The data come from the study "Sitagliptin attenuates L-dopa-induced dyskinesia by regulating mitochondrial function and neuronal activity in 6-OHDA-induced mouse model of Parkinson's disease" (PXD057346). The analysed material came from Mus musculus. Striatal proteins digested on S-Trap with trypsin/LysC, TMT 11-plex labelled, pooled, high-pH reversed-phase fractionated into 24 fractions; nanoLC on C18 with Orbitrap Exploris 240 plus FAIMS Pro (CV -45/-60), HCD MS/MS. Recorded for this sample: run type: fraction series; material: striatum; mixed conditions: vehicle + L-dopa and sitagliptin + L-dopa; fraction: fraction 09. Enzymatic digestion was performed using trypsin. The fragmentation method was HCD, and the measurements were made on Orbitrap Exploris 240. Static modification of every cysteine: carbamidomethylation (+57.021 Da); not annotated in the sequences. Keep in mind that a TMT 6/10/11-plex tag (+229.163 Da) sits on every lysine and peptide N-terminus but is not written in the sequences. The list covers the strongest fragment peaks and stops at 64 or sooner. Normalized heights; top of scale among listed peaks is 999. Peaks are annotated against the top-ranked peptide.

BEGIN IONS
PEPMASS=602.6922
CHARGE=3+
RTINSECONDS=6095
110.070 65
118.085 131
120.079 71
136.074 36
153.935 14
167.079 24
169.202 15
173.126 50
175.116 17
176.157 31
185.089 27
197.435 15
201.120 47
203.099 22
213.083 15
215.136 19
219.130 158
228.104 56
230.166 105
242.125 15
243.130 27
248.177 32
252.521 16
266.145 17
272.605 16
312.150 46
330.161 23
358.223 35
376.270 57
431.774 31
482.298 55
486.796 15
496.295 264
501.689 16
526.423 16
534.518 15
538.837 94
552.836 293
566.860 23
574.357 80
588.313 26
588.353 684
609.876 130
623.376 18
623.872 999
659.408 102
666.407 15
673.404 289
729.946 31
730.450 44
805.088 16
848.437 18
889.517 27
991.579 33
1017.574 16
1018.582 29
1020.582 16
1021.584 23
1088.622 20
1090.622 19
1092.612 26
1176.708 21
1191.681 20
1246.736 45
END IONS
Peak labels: 118.085 y1 +V | 219.130 y2 +T | 358.223 b1 +Q | 431.774 b3^2 +FK | 991.579 b4 +E | 496.295 b4^2 | 552.836 b5^2 +I | 588.353 b6^2 +A | 1246.736 b7 +A | 623.872 b7^2 | 673.404 b8^2 +V | 729.946 b9^2 +I | 201.120 y2-H2O | 330.161 y3-H2O | 215.136 EI-CO internal | 243.130 EI internal | 120.079 Imm-F | 230.166 whole tag | 730.450 b9^2 iso1
Hits: {"QFKEIAAVIETV": "almost certain, 99%"}
Modified residues: only the fixed ones
Formula: C78[13C]8H142N16[15N]2O23
Theoretical neutral mass: 1805.0704 Da
Error: -8.7 ppm
Matched intensity: 70%
Cleavages seen: 10 of 11
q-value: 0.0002
Taxon: Mus musculus
Measured neutral mass: 1805.055 Da